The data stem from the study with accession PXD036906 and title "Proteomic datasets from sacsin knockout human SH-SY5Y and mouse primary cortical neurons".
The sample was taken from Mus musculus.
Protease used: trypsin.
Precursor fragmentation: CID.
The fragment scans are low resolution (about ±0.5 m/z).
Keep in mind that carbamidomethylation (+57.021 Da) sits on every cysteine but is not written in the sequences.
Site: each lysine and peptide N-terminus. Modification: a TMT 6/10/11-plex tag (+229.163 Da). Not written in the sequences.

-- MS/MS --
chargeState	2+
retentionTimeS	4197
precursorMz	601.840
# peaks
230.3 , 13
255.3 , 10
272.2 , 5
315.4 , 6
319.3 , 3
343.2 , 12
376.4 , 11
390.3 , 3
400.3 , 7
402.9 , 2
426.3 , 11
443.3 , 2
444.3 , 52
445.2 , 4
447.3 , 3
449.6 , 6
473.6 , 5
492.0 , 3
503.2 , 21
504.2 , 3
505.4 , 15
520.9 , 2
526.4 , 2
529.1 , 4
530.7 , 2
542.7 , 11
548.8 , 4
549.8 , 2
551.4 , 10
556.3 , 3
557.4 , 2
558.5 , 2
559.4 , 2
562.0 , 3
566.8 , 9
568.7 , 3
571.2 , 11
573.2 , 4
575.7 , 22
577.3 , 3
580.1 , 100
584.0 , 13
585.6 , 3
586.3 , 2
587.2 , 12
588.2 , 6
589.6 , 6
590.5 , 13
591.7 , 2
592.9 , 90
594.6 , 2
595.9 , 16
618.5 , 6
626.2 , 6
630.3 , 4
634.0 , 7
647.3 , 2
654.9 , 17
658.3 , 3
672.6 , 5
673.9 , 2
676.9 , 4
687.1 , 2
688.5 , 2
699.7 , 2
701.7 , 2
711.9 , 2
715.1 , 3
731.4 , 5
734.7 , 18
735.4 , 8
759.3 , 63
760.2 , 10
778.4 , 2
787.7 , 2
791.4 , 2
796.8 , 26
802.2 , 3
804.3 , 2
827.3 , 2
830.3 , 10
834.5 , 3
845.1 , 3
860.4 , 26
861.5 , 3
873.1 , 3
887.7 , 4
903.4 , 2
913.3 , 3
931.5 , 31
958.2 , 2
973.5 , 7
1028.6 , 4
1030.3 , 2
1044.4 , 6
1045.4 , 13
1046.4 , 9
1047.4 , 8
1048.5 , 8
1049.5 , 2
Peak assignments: y2 = 272.2, y5 = 573.2, y6 = 759.3, y7 = 860.4, b1 = 343.2, b3 = 630.3, b5 = 830.3, b6 = 931.5, b7 = 1028.6, b2-18 = 426.3, a4 = 731.4, a6 = 903.4, b2 or y4 = 444.3, precursor-18^2 = 592.9, y6 M+1 = 760.2, y7 M+1 = 861.5
Peptide candidates:
1) LTWEATPR 0.99
Mods: only the fixed ones
Chemical formula: C52[13C]4H88N13[15N]O15
Calculated monoisotopic mass: 1201.6658 Da
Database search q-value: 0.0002
Order taken from the database: E4-A5